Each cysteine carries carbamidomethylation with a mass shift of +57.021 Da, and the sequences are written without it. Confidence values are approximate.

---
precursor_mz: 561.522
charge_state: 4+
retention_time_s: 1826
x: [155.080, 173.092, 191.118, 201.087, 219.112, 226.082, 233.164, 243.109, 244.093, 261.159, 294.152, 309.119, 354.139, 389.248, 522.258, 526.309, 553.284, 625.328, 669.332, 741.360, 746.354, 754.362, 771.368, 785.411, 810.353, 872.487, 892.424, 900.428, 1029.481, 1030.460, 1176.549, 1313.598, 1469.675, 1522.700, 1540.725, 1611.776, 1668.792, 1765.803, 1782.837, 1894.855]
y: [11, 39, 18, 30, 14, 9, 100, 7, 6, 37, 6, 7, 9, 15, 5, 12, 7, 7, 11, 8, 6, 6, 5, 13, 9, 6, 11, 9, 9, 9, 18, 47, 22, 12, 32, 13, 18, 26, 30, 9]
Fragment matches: 389.25: y4, 526.31: y5 +H, 785.41: y7 +QM, 900.43: y8 +D, 1029.48: y9 +E, 1176.55: y10 +F, 1313.60: y11 +H, 1469.68: y13 +GV, 1540.73: y14 +A, 1611.78: y15 +A, 1668.79: y16 +G, 1782.84: y17 +N, 261.16: b2 +LF, 1522.70: y14-H2O, 1765.80: y17-NH3, 1894.86: b18-NH3, 233.16: a2, 173.09: AE-CO internal, 191.12: FA-CO internal, 201.09: AE internal, 219.11: FA internal, 226.08: EN-H2O internal, 243.11: NGA internal, 244.09: EN internal
Matches: {"LFAENGAAGVHFEDQMHGGKK": "99%"}
Modifications: none | Formula: C98H147N29O30S | Matched intensity: 81% | Bonds covered: 13 of 20 | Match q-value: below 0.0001 | Precursor neutral mass: 2242.059 Da

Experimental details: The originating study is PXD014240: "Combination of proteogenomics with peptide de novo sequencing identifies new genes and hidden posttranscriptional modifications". The sample under study is from Sordaria macrospora. Sample details: strain: R19027 (wild type); genotype: wild type; genome: PRJNA391581; material: mycelium; time: 7 days; medium: BMM liquid medium; method: trypsin digestion, pH 8. enzyme=trypsin.